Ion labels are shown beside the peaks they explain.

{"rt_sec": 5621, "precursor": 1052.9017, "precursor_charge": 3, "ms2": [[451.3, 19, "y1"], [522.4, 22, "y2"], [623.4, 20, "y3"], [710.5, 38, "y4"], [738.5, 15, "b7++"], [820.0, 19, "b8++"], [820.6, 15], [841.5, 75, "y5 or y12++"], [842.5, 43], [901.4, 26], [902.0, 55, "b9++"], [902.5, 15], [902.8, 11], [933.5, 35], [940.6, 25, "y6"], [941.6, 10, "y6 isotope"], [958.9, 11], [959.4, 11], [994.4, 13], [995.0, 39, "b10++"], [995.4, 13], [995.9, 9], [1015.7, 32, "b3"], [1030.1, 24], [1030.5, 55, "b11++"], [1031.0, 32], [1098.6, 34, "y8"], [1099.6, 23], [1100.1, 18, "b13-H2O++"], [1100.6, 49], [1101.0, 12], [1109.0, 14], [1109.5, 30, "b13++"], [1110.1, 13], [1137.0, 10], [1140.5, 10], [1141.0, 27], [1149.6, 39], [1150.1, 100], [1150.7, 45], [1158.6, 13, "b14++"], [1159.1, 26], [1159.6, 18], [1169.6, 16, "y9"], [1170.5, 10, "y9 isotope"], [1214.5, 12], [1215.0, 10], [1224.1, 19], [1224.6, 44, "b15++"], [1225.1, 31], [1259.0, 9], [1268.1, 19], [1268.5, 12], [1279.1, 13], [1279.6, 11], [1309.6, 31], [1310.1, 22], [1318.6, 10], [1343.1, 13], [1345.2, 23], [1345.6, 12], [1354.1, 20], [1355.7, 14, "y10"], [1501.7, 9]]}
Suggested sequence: [TMTpro]-DK[TMTpro]YTPVYYYWAGTVMSTAK[TMTpro]
Reliability: very strong, 99%
Alternatives: none found
Molecular formula: C130[13C]21H225N25[15N]6O39S | Calculated mass: 3155.6823 Da | Precursor error: +0.3 ppm | Explained intensity: 40% | Protein match: Uncharacterized protein (KY5_6403c, A0A291QI82) | Position in protein: 129-147 | Order taken from the database: D1-Y3, T4-Y7, G12-T13

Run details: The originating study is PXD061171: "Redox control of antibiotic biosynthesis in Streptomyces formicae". The sample under study is from Streptomyces formicae. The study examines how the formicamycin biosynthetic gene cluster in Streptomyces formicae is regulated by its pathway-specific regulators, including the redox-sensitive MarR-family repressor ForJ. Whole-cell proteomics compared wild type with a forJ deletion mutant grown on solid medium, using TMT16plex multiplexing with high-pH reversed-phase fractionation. Digestion protease: trypsin. Recorded with CID fragmentation (instrument: Orbitrap Eclipse). MS2 resolution: low (0.5 m/z tolerance).